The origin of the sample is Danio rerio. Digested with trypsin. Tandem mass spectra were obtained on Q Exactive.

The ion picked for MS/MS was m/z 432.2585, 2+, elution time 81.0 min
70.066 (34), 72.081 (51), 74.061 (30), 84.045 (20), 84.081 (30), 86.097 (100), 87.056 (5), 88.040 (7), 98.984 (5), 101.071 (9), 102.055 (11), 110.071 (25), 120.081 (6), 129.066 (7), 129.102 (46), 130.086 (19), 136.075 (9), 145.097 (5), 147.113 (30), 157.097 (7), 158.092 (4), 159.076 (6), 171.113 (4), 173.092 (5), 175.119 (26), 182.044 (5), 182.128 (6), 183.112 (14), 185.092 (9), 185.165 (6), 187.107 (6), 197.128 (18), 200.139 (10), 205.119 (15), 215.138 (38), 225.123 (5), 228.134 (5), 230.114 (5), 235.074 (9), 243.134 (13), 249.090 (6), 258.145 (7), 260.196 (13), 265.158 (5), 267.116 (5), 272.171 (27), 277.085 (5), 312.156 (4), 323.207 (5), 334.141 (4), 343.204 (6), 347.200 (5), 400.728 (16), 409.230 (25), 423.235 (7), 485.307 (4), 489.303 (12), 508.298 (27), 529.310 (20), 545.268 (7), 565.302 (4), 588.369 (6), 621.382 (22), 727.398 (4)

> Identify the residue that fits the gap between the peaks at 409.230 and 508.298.
The two peaks differ by 99.068; this matches valine (V), residue mass 99.068.

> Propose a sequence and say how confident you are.
1. EIIVHPR (almost certain)

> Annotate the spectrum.
70.066 (imm P); 72.081 (imm V); 84.045 (imm E-H2O); 86.097 (imm L/I); 102.055 (a1); 110.071 (imm H); 158.092 (y1-NH3); 175.119 (y1); 215.138 (a2); 225.123 (b2-H2O); 243.134 (b2); 272.171 (y2); 409.230 (y3); 508.298 (y4); 621.382 (y5)

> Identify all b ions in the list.
b2.

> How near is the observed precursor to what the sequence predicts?
The expected m/z is 432.2585, making the error 0.0 ppm.

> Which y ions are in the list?
y1, y2, y3, y4 and y5.